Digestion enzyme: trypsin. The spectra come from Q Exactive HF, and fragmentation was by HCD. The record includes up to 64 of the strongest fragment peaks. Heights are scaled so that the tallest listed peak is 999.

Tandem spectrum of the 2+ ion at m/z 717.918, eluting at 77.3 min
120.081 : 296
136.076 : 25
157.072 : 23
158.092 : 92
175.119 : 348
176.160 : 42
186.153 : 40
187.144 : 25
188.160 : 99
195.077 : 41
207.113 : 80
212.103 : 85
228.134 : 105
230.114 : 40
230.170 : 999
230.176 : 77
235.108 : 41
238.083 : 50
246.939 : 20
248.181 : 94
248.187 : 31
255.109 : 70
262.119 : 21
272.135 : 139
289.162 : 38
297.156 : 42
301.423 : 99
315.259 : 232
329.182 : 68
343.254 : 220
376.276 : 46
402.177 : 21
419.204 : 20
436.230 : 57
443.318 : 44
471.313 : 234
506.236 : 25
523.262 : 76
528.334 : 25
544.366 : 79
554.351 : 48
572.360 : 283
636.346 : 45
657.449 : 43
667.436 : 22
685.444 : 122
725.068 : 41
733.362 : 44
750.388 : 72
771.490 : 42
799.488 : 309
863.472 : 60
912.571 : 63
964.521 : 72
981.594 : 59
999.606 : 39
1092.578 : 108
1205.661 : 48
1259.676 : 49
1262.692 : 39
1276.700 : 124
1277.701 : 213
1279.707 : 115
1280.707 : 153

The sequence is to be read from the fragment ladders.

For the precursor at m/z 717.918 in charge state 2+, the neutral mass is 1433.821 Da.

The y-ion series, read from the C-terminus, with a start of 19.018 (water plus a proton):
y1 175.119: +156.101 = R
y2 289.162: +114.043 = N
y3 436.230: +147.068 = F
y4 523.262: +87.032 = S
y5 636.346: +113.084 = L/I
y6 750.388: +114.042 = N
y7 863.472: +113.084 = L/I
y8 964.521: +101.049 = T
y9 1092.578: +128.057 = Q
Remaining mass between the last y ion and MH+: 342.25 = L/I with the terminal +229.16

The b ions, taken from the N-terminus, build up from a proton (1.007):
b1 343.254: +342.247 = L/I with the terminal +229.16
b2 471.313: +128.059 = Q
b3 572.360: +101.047 = T
b4 685.444: +113.084 = L/I
b5 799.488: +114.044 = N
b6 912.571: +113.083 = L/I
b7 999.606: +87.035 = S
What is left from the last b ion to MH+ less water: 417.21 = unidentified residues

With a calculated mass of 1433.819 Da, [+229.1629]-LQTINLSFNR is the matched peptide. Caveat: nothing in these steps tells L from I.

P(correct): 0.99
Interpreted peaks: 230.17 = tag ion | 175.12 = y1 | 799.49 = b5 | 120.08 = Imm-F | 572.36 = b3 | 471.31 = b2 | 315.26 = a1 | 343.25 = b1 | 272.14 = y2-NH3 | 685.44 = b4 | 1092.58 = y9 | 228.13 = int. IN | 158.09 = y1-NH3 | 212.10 = int. QT-H2O | 207.11 = int. SF-CO | 544.37 = a3 | 523.26 = y4 | 750.39 = y6 | 964.52 = y8 | 329.18 = int. TIN | 912.57 = b6 | 863.47 = y7 | 981.59 = b7-H2O | 436.23 = y3 | 554.35 = b3-H2O | 636.35 = y5 | 733.36 = y6-NH3 | 443.32 = a2 | 657.45 = a4 | 771.49 = a5 | 235.11 = int. SF | 230.11 = int. QT | 999.61 = b7 | 289.16 = y2 | 506.24 = y4-NH3 | 667.44 = b4-H2O | 262.12 = int. FN | 419.20 = y3-NH3